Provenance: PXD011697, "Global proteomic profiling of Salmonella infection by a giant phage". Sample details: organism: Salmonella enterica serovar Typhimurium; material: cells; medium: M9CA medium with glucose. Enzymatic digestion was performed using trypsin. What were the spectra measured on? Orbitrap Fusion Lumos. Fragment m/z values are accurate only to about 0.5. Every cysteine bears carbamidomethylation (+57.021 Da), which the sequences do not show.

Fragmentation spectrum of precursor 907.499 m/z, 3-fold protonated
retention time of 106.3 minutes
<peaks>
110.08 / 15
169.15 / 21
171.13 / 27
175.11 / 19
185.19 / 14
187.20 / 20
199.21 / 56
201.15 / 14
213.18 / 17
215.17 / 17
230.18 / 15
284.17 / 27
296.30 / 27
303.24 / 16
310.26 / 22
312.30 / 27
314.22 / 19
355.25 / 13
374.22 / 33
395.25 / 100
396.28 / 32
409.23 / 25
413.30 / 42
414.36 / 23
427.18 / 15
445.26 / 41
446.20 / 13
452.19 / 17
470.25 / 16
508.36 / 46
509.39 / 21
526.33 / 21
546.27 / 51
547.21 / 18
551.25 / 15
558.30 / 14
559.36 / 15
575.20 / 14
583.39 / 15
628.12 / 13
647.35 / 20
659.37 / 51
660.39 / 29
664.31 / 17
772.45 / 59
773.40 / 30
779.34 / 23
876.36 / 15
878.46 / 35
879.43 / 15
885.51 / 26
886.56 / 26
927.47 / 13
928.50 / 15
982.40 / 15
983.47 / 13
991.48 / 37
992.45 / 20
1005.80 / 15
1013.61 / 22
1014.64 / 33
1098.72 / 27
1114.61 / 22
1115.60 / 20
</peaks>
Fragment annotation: 171.13 a(2) | 175.11 y(1) | 199.21 b(2) | 284.17 a(3) | 303.24 y(2) | 312.30 b(3) | 374.22 y(3) | 395.25 b(4)-H2O | 396.28 b(4)-H2O isotope | 413.30 b(4) | 445.26 y(4) | 446.20 y(4) isotope | 508.36 b(5)-H2O | 509.39 b(5)-H2O isotope | 526.33 b(5) | 546.27 y(5) | 547.21 y(5) isotope | 659.37 y(6) | 772.45 y(7) | 773.40 y(7) isotope | 885.51 y(8) | 1013.61 y(9) | 1114.61 y(10) | 1115.60 y(10) isotope
Putative IDs:
#1 VVLTIPAPADANSEEVTQILLTAAQR: 0.99
Elemental formula: C119H202N32O40
Intensity explained: 52%
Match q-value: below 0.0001
Neutral mass: 2719.475 Da
Order not shown by the fragments: P6-V16